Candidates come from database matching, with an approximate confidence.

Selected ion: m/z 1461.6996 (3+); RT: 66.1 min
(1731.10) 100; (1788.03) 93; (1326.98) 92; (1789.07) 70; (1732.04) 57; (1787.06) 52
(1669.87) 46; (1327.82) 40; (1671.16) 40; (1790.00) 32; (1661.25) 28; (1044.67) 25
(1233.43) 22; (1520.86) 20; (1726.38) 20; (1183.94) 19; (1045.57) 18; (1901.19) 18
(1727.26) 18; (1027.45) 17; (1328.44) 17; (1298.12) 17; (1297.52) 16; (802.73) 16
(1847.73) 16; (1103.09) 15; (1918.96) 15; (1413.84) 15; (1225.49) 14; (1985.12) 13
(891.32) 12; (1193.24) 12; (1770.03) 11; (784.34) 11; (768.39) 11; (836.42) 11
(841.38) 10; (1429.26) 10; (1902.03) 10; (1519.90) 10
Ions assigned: y15 (1732.04), y23++ (1298.12), y31++ (1726.38), y33++ +IE (1847.73), b10 (1044.67), b17 (1788.03), b18 +M (1918.96), b17-H2O (1770.03), b23-H2O++ (1193.24), b17 13C (1789.07)
Proposed peptide: TTDVTGNIELPEGTEMVMPGDNTTM(+15.99)SVHLIHPVAMEEQ(+0.98)LK isolated at M+1, probability 45% / TTDVTGNIELPEGTEMVMPGDN(+0.98)TTM(+15.99)SVHLIHPVAMEEQLK isolated at M+1, probability 35% / TTDVTGNIELPEGTEMVMPGDNTTMSVHLIHPVAM(+15.99)EEQLK isolated at M+2, probability 5% / none of these, probability 15%
Source protein: Elongation factor Tu (tuf, U1G9Y4) | Position in protein: 338-377 | Protein's organism: Cutibacterium granulosum

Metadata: Biological source: Cutibacterium granulosum DSM 20700. Protease used: trypsin. Measured on Orbitrap Fusion Lumos (CID). MS2 resolution: low (0.5 m/z tolerance).